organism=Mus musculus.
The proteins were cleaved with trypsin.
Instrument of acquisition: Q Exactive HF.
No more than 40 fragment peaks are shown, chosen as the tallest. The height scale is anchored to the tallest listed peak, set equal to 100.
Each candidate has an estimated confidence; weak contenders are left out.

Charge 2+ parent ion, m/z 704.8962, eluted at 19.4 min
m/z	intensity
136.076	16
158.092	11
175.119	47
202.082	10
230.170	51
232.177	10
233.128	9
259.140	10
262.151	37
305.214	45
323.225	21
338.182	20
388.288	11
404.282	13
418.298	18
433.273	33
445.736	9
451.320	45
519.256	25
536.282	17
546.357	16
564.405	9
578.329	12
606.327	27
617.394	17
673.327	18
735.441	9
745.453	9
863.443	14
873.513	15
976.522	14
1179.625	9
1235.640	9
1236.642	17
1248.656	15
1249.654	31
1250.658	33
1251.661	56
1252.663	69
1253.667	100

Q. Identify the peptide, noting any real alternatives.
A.
#1 [TMTpro]-QLAAGQPYTR | confident, 99%

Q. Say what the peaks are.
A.
136.08 Imm-Y
158.09 y1-NH3+
175.12 y1+
259.14 y2-NH3+
305.21 tag ion
433.27 b1+
519.26 y4-NH3+
536.28 y4+
546.36 b2+
617.39 b3+
745.45 b5+
863.44 y8+
873.51 b6+
976.52 y9+

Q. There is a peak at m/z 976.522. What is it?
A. m/z 976.522 is y9+: the last 9 residues (LAAGQPYTR), charge 1+.